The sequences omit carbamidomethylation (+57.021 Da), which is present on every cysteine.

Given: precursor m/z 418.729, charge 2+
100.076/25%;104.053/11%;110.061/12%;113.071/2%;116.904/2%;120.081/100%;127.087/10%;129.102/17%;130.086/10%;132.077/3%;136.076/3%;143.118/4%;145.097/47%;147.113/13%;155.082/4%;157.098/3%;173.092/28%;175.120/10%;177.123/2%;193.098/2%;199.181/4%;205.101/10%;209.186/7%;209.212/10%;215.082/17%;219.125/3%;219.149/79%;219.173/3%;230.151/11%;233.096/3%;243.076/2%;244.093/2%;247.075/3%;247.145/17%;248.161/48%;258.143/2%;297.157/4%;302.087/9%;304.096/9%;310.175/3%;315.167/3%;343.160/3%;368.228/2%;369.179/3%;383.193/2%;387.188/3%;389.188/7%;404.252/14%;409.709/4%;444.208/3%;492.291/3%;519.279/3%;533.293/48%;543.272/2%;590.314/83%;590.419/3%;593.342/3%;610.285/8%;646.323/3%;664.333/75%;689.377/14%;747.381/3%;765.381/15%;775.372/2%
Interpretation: FVADGVTK
ID confidence: 99%
Molecular formula: C38H61N9O12
Calculated monoisotopic mass: 835.4440 Da
Matched intensity: 49%
Backbone bonds with an ion: 6 of 7
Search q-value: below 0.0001
Protein match: AraC family transcriptional regulator (BSQ49_05855, A0A3Q8CYJ8)
Residues the ladder does not order: G5-V6
Labelled peaks: {"120.081": "immonium F", "129.102": "y1-H2O", "130.086": "y1-NH3", "147.113": "y1", "157.098": "GV internal", "219.149": "a2", "230.151": "y2-H2O", "244.093": "ADG internal", "247.145": "b2", "248.161": "y2", "258.143": "GVT internal", "343.160": "VADG internal", "404.252": "y4", "519.279": "y5", "590.314": "y6", "689.377": "y7"}

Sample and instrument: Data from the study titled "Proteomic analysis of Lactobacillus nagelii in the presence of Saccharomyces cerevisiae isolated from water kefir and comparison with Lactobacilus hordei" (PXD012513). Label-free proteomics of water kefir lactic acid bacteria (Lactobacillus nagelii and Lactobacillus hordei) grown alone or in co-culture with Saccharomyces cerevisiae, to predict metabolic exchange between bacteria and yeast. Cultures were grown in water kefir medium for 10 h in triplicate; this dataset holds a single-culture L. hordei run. Conditions of this sample: organism: Liquorilactobacillus hordei; strain: TMW 1.1822; material: whole culture cells; treatment: none (single culture); time: 10 hour; medium: water kefir medium. The proteins were cleaved with trypsin. The instrument in this experiment was Q Exactive HF; ions were fragmented by HCD.